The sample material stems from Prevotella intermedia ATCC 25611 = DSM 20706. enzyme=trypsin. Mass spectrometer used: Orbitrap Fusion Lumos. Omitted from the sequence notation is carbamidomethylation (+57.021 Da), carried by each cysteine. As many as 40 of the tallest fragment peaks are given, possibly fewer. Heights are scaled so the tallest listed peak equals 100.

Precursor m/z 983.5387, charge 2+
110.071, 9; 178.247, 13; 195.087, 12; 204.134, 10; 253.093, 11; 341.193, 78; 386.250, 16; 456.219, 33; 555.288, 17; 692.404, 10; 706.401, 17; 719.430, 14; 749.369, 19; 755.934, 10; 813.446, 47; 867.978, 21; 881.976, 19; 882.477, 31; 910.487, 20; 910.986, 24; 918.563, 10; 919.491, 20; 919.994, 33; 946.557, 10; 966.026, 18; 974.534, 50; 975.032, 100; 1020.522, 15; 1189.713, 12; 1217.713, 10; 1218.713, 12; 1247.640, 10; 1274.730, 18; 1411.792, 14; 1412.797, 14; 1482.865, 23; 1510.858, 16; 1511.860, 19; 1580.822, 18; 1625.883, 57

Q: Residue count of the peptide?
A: Number of residues: 18.

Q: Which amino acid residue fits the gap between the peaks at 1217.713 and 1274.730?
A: It works out to 57.017, which fits glycine (G) (residue mass 57.021).

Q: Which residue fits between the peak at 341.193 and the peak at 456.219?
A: The step is 115.026; aspartate (D) has residue mass 115.027 and matches it.

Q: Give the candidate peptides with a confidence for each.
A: {"RTKPHVNIGTIGHVDHGK": 0.99}

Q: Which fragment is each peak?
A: 110.071 (immonium H); 195.087 (int. GH); 204.134 (y2); 253.093 (int. DH); 341.193 (y3); 386.250 (b3); 456.219 (y4); 555.288 (y5); 706.401 (b13++); 719.430 (b6); 749.369 (y7); 755.934 (b14++); 813.446 (b15++); 881.976 (b16++); 882.477 (b16++ 13C); 910.487 (b17++); 910.986 (b17++ 13C); 918.563 (a8); 946.557 (b8); 974.534 (precursor-H2O++); 975.032 (precursor-NH3++); 1020.522 (y10); 1189.713 (a11); 1217.713 (b11); 1218.713 (b11 13C); 1247.640 (y12); 1274.730 (b12); 1411.792 (b13); 1412.797 (b13 13C); 1482.865 (a14); 1510.858 (b14); 1511.860 (b14 13C); 1580.822 (y15); 1625.883 (b15)